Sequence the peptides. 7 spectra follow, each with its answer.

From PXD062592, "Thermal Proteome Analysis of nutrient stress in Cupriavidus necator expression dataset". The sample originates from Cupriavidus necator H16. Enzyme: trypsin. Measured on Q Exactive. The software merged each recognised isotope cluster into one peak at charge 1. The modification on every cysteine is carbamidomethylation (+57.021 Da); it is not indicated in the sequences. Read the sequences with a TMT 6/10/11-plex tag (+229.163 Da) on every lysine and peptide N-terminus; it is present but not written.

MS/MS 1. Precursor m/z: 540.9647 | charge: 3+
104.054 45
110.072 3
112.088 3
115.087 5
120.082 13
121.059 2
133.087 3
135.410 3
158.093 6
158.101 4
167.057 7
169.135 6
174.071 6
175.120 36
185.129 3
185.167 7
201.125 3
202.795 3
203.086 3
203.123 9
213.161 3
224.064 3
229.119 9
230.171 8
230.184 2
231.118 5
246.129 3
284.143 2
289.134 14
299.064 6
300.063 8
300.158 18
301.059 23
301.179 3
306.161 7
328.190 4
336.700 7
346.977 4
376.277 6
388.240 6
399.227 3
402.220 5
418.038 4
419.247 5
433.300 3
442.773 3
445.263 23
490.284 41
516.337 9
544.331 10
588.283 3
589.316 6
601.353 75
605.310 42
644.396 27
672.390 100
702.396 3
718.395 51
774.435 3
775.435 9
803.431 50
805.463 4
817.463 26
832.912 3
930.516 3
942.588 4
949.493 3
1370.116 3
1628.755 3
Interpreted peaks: 672.390 -> b6 | 601.353 -> b5 | 718.395 -> y6 | 803.431 -> b7 | 104.054 -> immonium M | 605.310 -> y5 | 490.284 -> y4 | 175.120 -> y1 | 644.396 -> a6 | 817.463 -> y7 | 445.263 -> b3 | 300.158 -> int(LDA) | 289.134 -> y2-NH3 | 544.331 -> b4 | 516.337 -> a4 | 203.123 -> int(MV-CO) | 229.119 -> int(LD) | 775.435 -> a7 | 230.171 -> intact tag | 185.167 -> int(VL-CO) | 306.161 -> y2 | 388.240 -> b2 | 158.093 -> y1-NH3 | 402.220 -> y3-NH3 | 419.247 -> y3 | 231.118 -> int(MV) | 328.190 -> int(VLD) | 112.088 -> immonium R-NH3 | 203.086 -> int(AM) | 399.227 -> int(VLDA) | 201.125 -> int(LD-CO) | 185.129 -> int(AL) | 213.161 -> int(VL) | 588.283 -> y5-NH3
First choice: GTGVGAMVLDALMR as its M+1 isotope
Conf.: 0.99

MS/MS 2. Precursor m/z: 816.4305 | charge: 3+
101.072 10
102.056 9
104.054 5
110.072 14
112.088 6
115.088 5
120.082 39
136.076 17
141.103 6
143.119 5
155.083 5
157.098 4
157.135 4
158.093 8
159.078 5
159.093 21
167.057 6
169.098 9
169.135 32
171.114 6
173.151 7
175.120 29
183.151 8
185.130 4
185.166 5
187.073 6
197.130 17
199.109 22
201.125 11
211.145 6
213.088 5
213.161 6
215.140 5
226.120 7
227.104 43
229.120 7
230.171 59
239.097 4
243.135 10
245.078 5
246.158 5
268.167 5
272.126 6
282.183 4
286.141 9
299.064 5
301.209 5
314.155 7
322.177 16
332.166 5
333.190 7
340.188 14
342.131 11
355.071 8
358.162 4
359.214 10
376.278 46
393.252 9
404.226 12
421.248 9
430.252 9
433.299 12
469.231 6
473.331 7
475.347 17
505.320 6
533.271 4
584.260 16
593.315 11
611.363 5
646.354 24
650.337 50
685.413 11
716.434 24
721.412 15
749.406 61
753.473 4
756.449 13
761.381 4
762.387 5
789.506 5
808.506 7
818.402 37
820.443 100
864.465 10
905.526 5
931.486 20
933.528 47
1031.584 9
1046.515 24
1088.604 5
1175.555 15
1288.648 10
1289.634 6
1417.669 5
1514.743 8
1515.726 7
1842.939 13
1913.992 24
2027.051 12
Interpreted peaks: 820.443 -> b6 | 749.406 -> b5 | 230.171 -> intact tag | 650.337 -> b4 | 933.528 -> b7 | 818.402 -> y8 | 175.120 -> y1 | 1046.515 -> y10 | 646.354 -> y6 | 931.486 -> y9 | 136.076 -> immonium Y | 322.177 -> int(LPE-H2O) | 584.260 -> int(PELED) | 1175.555 -> y11 | 721.412 -> a5 | 340.188 -> int(LPE) | 404.226 -> y4 | 593.315 -> b3 | 359.214 -> b1 | 1288.648 -> y12 | 430.252 -> b2 | 102.056 -> immonium E | 286.141 -> int(DLG) | 158.093 -> y1-NH3 | 1514.743 -> y14 | 333.190 -> y3 | 112.088 -> immonium R-NH3 | 469.231 -> int(PELE) | 246.158 -> y2 | 533.271 -> y5 | 282.183 -> int(ALP) | 358.162 -> int(LED) | 761.381 -> y7
First choice: EAYGVALPELEDLGDLEASAR
Conf.: 0.90

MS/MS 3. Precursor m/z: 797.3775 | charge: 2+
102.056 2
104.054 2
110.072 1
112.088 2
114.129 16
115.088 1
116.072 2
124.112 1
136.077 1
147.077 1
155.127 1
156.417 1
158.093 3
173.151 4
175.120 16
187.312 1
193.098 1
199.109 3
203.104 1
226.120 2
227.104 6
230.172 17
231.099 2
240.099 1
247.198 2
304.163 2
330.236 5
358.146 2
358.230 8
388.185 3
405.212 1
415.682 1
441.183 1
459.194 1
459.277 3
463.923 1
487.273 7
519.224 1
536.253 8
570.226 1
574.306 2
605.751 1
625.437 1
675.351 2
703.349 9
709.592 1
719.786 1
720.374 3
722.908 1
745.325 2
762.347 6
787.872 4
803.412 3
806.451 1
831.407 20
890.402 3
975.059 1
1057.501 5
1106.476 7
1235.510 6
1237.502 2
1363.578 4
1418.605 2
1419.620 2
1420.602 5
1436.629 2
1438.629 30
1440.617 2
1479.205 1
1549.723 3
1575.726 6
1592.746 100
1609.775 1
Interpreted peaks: 1592.746 -> parent | 831.407 -> b5 | 230.172 -> intact tag | 175.120 -> y1 | 703.349 -> b4 | 536.253 -> y4 | 358.230 -> b1 | 487.273 -> b2 | 1106.476 -> y9 | 762.347 -> y6 | 1235.510 -> y10 | 330.236 -> a1 | 1057.501 -> b7 | 787.872 -> parent-H2O++ | 158.093 -> y1-NH3 | 388.185 -> y3-NH3 | 459.277 -> a2 | 803.412 -> a5 | 890.402 -> y7 | 112.088 -> immonium R-NH3 | 574.306 -> b3 | 675.351 -> a4 | 358.146 -> int(PEM) | 745.325 -> y6-NH3 | 104.054 -> immonium M | 102.056 -> immonium E | 304.163 -> y2 | 519.224 -> y4-NH3 | 459.194 -> int(PEMT) | 405.212 -> y3
First choice: QESEQPEMTER as its M+1 isotope
Conf.: 0.99

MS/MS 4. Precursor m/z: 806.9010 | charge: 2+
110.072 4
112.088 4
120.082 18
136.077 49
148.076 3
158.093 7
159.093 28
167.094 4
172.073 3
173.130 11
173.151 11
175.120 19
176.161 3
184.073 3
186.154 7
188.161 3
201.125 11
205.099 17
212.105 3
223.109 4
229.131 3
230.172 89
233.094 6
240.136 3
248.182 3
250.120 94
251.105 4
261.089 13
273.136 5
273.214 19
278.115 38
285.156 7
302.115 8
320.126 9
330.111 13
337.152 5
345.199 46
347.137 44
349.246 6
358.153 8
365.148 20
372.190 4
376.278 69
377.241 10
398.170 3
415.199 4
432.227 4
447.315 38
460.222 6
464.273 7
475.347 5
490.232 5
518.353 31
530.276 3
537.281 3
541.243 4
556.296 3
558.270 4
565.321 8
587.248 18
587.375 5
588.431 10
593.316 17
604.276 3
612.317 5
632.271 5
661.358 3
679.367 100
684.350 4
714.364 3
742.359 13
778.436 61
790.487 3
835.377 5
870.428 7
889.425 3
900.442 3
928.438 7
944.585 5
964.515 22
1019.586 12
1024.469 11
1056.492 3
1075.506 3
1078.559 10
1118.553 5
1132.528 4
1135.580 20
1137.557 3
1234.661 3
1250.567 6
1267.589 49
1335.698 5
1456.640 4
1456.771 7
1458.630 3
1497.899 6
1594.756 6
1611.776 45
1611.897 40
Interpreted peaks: 230.172 -> intact tag | 1267.589 -> y11 | 345.199 -> b1 | 1611.776 -> parent | 159.093 -> immonium W | 175.120 -> y1 | 120.082 -> immonium F | 742.359 -> b5 | 870.428 -> y7 | 158.093 -> y1-NH3 | 928.438 -> b6 | 1250.567 -> y11-NH3 | 1132.528 -> b8 | 684.350 -> y6 | 112.088 -> immonium R-NH3 | 537.281 -> y5 | 556.296 -> b3 | 714.364 -> a5 | 1056.492 -> y9 | 1075.506 -> b7 | 900.442 -> a6 | 229.131 -> y2-NH3
First choice: DPNGEWFGFSAR as its M+1 isotope
Conf.: 0.90

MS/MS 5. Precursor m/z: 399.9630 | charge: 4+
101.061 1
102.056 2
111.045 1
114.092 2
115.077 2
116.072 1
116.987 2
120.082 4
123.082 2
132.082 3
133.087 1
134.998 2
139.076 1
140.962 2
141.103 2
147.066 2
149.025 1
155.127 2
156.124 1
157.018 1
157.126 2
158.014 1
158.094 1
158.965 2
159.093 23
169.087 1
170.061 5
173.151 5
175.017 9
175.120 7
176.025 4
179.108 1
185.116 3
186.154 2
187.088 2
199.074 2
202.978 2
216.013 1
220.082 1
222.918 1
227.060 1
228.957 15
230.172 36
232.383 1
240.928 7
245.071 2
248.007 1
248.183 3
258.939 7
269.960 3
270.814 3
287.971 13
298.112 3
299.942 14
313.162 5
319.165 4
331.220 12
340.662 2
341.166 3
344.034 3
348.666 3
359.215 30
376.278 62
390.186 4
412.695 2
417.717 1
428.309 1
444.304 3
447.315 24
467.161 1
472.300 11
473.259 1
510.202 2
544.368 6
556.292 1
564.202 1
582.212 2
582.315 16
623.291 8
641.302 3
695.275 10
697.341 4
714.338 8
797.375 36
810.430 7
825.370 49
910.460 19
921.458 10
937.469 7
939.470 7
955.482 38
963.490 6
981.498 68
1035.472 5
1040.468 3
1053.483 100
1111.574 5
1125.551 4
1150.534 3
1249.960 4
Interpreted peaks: 1053.483 -> b6 | 376.278 -> y1 | 230.172 -> intact tag | 359.215 -> b1 | 447.315 -> y2 | 159.093 -> immonium W | 331.220 -> a1 | 472.300 -> b2 | 921.458 -> y6-H2O | 939.470 -> y6 | 810.430 -> y5 | 544.368 -> y3 | 1035.472 -> b6-H2O | 1125.551 -> y7 | 697.341 -> y4 | 444.304 -> a2 | 1150.534 -> b7 | 340.662 -> y4-NH3++ | 102.056 -> immonium E
First choice: ELWEIDPAK and a calcium ion in place of two protons (+37.947 Da), position not fixed by the fragments
Conf.: 0.90

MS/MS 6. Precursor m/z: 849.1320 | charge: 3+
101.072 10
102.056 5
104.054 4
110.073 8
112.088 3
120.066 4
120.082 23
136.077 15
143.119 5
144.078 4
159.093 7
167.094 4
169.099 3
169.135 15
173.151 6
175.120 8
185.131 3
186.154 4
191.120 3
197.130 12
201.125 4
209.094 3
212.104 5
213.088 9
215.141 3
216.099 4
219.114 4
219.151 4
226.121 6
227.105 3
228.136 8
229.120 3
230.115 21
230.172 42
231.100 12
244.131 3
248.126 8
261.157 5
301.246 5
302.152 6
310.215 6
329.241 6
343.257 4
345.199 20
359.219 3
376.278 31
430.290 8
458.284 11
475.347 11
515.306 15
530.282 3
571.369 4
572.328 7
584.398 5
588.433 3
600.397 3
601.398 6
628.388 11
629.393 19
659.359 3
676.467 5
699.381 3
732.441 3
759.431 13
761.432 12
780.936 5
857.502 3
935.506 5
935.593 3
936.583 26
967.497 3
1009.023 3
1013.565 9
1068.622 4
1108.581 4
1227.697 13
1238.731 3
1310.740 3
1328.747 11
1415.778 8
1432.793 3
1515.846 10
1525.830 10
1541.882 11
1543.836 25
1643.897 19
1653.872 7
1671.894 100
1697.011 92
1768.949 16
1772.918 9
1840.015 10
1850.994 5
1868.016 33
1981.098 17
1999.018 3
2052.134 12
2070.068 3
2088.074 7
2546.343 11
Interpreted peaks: 1671.894 -> b14 | 230.172 -> intact tag | 1868.016 -> b16 | 1543.836 -> b13 | 120.082 -> immonium F | 230.115 -> y2-H2O | 1643.897 -> a14 | 1981.098 -> b17 | 1768.949 -> b15 | 1227.697 -> b10 | 2052.134 -> b18 | 231.100 -> y2-NH3 | 1328.747 -> b11 | 1840.015 -> a16 | 1515.846 -> a13 | 1525.830 -> b13-H2O | 101.072 -> immonium Q | 1013.565 -> b8 | 248.126 -> y2 | 1415.778 -> b12 | 1653.872 -> b14-H2O | 572.328 -> b4 | 310.215 -> int(PVI) | 329.241 -> b1 | 1850.994 -> b16-NH3 | 301.246 -> a1 | 102.056 -> y1-H2O | 120.066 -> y1 | 1310.740 -> b11-H2O | 699.381 -> b12-H2O++ | 112.088 -> immonium R-NH3
First choice: VGADGRLDTLTSQQPVIAFVQT
Conf.: 0.99

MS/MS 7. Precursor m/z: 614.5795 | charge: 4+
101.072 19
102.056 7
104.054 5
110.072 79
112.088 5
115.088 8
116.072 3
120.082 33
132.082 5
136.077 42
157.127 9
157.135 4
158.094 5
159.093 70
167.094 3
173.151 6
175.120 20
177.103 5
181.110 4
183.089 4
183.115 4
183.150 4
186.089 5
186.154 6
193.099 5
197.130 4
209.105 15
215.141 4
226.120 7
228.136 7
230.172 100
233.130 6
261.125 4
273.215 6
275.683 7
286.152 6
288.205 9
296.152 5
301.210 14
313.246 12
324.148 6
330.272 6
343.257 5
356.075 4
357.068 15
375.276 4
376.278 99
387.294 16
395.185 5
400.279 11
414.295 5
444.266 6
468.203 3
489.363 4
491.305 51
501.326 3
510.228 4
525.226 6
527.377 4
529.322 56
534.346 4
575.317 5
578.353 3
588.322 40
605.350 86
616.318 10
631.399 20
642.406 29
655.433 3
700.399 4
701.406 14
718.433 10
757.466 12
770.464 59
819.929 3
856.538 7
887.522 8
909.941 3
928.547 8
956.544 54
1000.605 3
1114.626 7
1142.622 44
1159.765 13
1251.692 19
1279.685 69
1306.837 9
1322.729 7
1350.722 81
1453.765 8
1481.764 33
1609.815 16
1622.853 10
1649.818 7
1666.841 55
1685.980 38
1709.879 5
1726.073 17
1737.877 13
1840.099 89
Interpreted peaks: 230.172 -> intact tag | 376.278 -> y1 | 605.350 -> y3 | 1350.722 -> b9 | 110.072 -> immonium H | 159.093 -> immonium W | 1279.685 -> b8 | 770.464 -> b5 | 529.322 -> b3 | 1666.841 -> b12 | 956.544 -> b6 | 491.305 -> y2 | 1142.622 -> b7 | 588.322 -> y3-NH3 | 1481.764 -> b10 | 642.406 -> b4 | 101.072 -> immonium Q | 1251.692 -> a8 | 1609.815 -> b11 | 209.105 -> int(HA) | 701.406 -> y4-NH3 | 301.210 -> b1 | 1737.877 -> b13 | 400.279 -> b2 | 718.433 -> y4 | 1453.765 -> a10 | 928.547 -> a6 | 1649.818 -> b12-NH3 | 102.056 -> immonium E | 1114.626 -> a7 | 228.136 -> int(LN) | 1322.729 -> a9 | 324.148 -> int(WH) | 273.215 -> a1 | 158.094 -> int(QG-CO) | 1709.879 -> a13 | 104.054 -> immonium M | 395.185 -> int(WHA) | 186.089 -> int(QG) | 296.152 -> int(WH-CO) | 510.228 -> int(WWH) | 181.110 -> int(HA-CO) | 501.326 -> a3 | 468.203 -> int(HAMQ)
First choice: AVEIQWWHAMQGALNDK
Conf.: 0.99